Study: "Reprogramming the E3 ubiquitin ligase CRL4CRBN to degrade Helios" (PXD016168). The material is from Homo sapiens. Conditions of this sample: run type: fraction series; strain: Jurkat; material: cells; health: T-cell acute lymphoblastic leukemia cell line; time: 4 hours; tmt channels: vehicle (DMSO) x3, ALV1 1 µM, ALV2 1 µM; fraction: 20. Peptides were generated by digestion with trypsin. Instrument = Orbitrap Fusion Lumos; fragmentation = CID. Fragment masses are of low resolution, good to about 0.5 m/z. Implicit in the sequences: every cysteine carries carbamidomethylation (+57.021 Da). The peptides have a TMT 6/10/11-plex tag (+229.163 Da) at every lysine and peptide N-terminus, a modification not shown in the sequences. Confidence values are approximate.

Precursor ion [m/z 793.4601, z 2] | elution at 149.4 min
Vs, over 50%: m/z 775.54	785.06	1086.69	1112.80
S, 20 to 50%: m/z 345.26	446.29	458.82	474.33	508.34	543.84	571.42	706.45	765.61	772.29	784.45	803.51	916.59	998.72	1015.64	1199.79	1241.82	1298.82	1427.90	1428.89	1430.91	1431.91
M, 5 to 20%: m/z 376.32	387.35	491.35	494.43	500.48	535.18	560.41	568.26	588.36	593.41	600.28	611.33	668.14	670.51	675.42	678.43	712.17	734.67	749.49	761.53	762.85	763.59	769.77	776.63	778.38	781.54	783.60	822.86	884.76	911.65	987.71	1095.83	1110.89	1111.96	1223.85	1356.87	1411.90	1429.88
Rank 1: DENSQLVAIVLR, 0.99
Chemical formula: C66[13C]4H121N18[15N]O22 | Calculated monoisotopic mass: 1584.9038 Da | Precursor mass error: +1.2 ppm | Intensity explained: 49% | Backbone bonds with an ion: 11 of 11 | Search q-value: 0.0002 | Protein match: DDB1- and CUL4-associated factor 1 (DCAF1, Q9Y4B6) | Location: 166-177 | Protein's organism: Homo sapiens | Neutral mass: 1584.906 Da | Order not fixed by the main ion series: none
Ion assignments: y3 at 387.35, y4 at 500.48, y6 at 670.51, y7 at 783.60, y8 at 911.65, y9 at 998.72, y10 at 1112.80, y11 at 1241.82, b1 at 345.26, b2 at 474.33, b3 at 588.36, b4 at 675.42, b5 at 803.51, b6 at 916.59, b7 at 1015.64, b8 at 1086.69, b9 at 1199.79, b10 at 1298.82, b11 at 1411.90, y7-H2O at 765.61, y10-NH3 at 1095.83, y11-H2O at 1223.85, a2 at 446.29, a3 at 560.41, y5 or b3-NH3 at 571.42, precursor-H2O++ at 784.45